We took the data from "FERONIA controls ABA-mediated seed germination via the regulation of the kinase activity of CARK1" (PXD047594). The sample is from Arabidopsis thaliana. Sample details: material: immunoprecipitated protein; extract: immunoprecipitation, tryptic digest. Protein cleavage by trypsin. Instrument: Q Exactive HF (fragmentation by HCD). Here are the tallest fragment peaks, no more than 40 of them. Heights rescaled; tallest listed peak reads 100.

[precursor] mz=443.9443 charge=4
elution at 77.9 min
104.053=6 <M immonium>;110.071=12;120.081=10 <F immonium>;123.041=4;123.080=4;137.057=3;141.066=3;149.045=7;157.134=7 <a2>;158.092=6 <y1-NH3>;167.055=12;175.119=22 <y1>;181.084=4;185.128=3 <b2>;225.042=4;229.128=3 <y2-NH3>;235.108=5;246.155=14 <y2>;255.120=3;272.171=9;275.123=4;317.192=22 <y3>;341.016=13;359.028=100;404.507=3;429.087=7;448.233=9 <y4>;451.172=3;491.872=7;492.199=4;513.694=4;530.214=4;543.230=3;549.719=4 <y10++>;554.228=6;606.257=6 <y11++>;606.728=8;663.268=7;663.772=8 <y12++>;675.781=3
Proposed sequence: IADFDLSNQAPDMAAR + a calcium ion in place of two protons (+37.947 Da) (site open)
How sure: 0.90
Could also be: none